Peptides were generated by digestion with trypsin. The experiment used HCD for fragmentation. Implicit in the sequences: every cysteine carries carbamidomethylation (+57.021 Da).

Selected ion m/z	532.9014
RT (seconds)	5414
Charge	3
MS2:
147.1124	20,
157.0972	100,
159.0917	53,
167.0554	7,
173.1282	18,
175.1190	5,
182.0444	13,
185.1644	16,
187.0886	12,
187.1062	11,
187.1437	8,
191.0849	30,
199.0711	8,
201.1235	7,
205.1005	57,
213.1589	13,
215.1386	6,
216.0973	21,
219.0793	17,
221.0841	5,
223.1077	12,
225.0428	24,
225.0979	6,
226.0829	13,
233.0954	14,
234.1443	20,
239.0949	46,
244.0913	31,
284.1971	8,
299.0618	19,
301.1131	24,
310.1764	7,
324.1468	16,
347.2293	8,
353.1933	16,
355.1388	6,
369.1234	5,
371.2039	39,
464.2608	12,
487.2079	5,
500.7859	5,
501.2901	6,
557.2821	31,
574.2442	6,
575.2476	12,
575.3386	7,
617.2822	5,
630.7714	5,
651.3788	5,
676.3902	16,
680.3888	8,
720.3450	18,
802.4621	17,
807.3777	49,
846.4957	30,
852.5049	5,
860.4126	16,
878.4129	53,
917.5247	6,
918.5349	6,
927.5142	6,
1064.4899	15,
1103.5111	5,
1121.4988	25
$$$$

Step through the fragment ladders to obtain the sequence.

Precursor m/z = 532.9014, charge = 3+, neutral mass = 1595.682 Da.

y series, C-terminal end first, starting from the mass of water plus a proton (19.018):
y1 147.1124: +128.0946 = K
y2 234.1443: +87.0319 = S
y3 371.2039: +137.0596 = H
y4 557.2821: +186.0782 = W
y5 720.3450: +163.0629 = Y
y6 807.3777: +87.0327 = S
y7 878.4129: +71.0352 = A
y8 1064.4899: +186.0770 = W
What remains between the final y ion and the whole peptide (MH+)? 532.20 = residues left unassigned

Result: [gap 532.20]WASYWHSK, incomplete where a mass is shown.

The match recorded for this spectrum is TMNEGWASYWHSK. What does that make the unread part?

532.20 Da is TMNEG, whose residues add up to 532.195.
Calculated mass 1595.683 Da; observed 1595.682 Da.

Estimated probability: 99%
Explained peaks: 147.1124 is y(1); 159.0917 is imm. W; 205.1005 is a(2); 233.0954 is b(2); 234.1443 is y(2); 301.1131 is int(NEG); 353.1933 is y(3)-H2O; 371.2039 is y(3); 487.2079 is int(YWH); 557.2821 is y(4); 720.3450 is y(5); 807.3777 is y(6); 878.4129 is y(7); 1064.4899 is y(8); 1103.5111 is y(9)-H2O
Likely co-fragmented peptide: M(ox)AGLTLDSLK, 2+, precursor 532.79. Ions: 219.0793 is b(2); 347.2293 is y(3); 575.3386 is y(5); 676.3902 is y(6); 846.4957 is y(8); 917.5247 is y(9)